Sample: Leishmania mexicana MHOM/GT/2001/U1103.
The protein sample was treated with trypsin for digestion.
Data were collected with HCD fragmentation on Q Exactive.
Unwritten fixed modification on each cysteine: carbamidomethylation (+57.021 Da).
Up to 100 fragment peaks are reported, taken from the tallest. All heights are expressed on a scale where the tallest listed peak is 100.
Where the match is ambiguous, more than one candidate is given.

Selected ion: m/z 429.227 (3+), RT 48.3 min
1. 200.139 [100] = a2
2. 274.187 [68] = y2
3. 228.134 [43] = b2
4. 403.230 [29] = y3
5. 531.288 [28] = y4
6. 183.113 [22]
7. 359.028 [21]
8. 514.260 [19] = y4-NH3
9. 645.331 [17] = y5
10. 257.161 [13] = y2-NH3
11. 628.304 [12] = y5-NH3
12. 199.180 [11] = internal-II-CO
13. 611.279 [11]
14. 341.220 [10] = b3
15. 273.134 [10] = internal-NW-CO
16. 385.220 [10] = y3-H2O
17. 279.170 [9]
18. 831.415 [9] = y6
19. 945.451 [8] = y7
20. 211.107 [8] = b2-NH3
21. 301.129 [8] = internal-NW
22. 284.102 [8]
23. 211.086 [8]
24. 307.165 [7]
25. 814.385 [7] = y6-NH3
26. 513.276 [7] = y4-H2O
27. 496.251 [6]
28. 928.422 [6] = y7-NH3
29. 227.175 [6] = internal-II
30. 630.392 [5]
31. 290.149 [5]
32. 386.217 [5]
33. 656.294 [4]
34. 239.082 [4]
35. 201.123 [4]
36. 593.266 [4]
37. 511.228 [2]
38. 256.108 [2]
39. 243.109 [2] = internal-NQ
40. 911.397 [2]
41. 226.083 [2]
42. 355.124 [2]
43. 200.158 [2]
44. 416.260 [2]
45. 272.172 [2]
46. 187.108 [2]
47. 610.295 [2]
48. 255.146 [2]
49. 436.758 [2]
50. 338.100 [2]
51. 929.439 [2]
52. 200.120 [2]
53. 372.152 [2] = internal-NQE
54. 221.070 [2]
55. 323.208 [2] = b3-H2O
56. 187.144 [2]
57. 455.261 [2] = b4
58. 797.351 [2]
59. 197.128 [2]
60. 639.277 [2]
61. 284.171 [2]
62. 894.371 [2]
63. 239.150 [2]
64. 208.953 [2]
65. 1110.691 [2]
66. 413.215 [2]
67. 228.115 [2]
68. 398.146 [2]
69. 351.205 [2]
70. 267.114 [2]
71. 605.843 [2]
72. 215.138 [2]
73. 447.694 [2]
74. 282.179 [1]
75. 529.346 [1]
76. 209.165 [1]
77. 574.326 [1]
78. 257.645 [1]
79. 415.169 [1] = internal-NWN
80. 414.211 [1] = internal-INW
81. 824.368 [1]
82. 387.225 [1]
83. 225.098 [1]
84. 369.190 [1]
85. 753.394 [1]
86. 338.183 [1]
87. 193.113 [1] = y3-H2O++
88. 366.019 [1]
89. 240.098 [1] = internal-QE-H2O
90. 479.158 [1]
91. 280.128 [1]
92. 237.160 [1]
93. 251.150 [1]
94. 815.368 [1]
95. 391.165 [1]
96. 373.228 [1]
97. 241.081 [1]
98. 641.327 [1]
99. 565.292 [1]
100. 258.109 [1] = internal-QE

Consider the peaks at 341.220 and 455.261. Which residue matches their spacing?
Gap: 114.041 | Match: asparagine (N) | Residue mass: 114.043

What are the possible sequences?
NIINWNQEVR (confident)

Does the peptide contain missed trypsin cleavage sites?
Count: 0.

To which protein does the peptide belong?
C2 domain-containing protein (LMXM_14_1440, E9APZ2), residues 457 to 466.